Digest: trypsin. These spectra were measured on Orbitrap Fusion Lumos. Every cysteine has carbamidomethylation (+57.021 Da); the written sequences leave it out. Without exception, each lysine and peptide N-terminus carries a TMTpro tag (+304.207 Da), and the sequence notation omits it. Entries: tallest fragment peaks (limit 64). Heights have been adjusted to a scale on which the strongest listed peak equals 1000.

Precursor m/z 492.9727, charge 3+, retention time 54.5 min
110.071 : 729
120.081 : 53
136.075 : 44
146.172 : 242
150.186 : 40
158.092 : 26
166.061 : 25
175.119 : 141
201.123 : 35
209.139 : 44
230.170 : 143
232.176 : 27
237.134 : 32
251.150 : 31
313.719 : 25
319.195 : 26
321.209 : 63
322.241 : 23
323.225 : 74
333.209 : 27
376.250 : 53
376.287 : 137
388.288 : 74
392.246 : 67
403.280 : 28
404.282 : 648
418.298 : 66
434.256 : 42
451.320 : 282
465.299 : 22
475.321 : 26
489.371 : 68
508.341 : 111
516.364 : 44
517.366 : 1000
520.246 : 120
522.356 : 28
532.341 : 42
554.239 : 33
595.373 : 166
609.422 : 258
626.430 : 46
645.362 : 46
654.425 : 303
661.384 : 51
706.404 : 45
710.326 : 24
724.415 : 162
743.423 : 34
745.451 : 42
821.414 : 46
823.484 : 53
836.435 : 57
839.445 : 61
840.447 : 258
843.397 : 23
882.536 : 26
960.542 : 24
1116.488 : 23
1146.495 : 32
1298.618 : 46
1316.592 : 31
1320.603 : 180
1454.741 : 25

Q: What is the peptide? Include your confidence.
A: VIHVESGK 99%

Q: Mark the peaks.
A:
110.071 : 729 [immonium H]
120.081 : 53 [unassigned]
136.075 : 44 [unassigned]
146.172 : 242 [unassigned]
150.186 : 40 [unassigned]
158.092 : 26 [unassigned]
166.061 : 25 [unassigned]
175.119 : 141 [unassigned]
201.123 : 35 [unassigned]
209.139 : 44 [int. HV-CO]
230.170 : 143 [unassigned]
232.176 : 27 [unassigned]
237.134 : 32 [int. HV]
251.150 : 31 [int. IH]
313.719 : 25 [unassigned]
319.195 : 26 [unassigned]
321.209 : 63 [unassigned]
322.241 : 23 [unassigned]
323.225 : 74 [unassigned]
333.209 : 27 [unassigned]
376.250 : 53 [unassigned]
376.287 : 137 [a1]
388.288 : 74 [unassigned]
392.246 : 67 [unassigned]
403.280 : 28 [unassigned]
404.282 : 648 [b1]
418.298 : 66 [unassigned]
434.256 : 42 [unassigned]
451.320 : 282 [y1]
465.299 : 22 [unassigned]
475.321 : 26 [unassigned]
489.371 : 68 [a2]
508.341 : 111 [y2]
516.364 : 44 [unassigned]
517.366 : 1000 [b2]
520.246 : 120 [unassigned]
522.356 : 28 [unassigned]
532.341 : 42 [unassigned]
554.239 : 33 [unassigned]
595.373 : 166 [y3]
609.422 : 258 [unassigned]
626.430 : 46 [a3]
645.362 : 46 [unassigned]
654.425 : 303 [b3]
661.384 : 51 [unassigned]
706.404 : 45 [y4-H2O]
710.326 : 24 [unassigned]
724.415 : 162 [y4]
743.423 : 34 [unassigned]
745.451 : 42 [unassigned]
821.414 : 46 [unassigned]
823.484 : 53 [y5]
836.435 : 57 [unassigned]
839.445 : 61 [unassigned]
840.447 : 258 [unassigned]
843.397 : 23 [unassigned]
882.536 : 26 [b5]
960.542 : 24 [y6]
1116.488 : 23 [unassigned]
1146.495 : 32 [unassigned]
1298.618 : 46 [unassigned]
1316.592 : 31 [unassigned]
1320.603 : 180 [unassigned]
1454.741 : 25 [unassigned]

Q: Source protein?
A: SWI/SNF-related matrix-associated actin-dependent regulator of chromatin subfamily A member 4 (Smarca4, Q3TKT4), residues 619 to 626.

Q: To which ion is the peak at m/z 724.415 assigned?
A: The m/z 724.415 peak is y4, meaning the last 4 residues (ESGK), charge 1+.

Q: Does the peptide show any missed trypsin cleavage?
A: Missed cleavages: none.

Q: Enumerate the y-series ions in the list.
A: y1, y2, y3, y4, y5 and y6.